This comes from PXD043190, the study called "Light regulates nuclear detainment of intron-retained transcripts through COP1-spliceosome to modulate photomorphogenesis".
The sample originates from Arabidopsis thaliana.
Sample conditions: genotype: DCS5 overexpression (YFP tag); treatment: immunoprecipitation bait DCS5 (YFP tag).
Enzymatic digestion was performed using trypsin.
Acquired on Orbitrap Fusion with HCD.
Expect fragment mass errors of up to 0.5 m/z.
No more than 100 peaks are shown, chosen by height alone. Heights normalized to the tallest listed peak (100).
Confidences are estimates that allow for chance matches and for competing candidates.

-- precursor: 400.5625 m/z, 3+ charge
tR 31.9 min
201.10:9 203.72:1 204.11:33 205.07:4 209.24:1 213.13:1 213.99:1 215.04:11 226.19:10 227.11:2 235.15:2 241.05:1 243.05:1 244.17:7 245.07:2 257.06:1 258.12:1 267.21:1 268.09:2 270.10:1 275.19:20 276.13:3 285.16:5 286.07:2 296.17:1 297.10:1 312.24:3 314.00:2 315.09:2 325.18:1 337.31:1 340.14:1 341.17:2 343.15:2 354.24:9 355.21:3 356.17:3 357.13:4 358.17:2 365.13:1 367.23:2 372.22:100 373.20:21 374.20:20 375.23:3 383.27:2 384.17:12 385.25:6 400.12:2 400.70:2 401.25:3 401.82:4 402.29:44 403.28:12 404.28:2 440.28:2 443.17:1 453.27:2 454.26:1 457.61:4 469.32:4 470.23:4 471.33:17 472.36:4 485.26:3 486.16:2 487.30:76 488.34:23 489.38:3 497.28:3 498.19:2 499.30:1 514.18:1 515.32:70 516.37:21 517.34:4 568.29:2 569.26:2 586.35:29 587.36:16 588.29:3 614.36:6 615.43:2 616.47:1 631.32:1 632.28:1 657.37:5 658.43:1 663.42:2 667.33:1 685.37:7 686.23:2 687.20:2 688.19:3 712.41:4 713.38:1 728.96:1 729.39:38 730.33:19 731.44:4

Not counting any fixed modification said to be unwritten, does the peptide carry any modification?
None to report.

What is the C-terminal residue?
Lysine [K].

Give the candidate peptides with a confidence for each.
RQSDKPLVEK
Posterior probability: 0.90
Runners-up: RTGSIVDVPAGK - 0.05
More than one peptide fits the precursor and some of the fragments.

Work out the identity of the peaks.
m/z 285.16: b2
m/z 354.24: b3-H2O
m/z 372.22: b3
m/z 373.20: b3 iso1
m/z 471.33: y4-NH3
m/z 472.36: y4-NH3 iso1
m/z 487.30: b4
m/z 712.41: b6

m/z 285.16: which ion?
The peak at m/z 285.16 comes from b2, that is, the first 2 residues (RQ), charge 1+.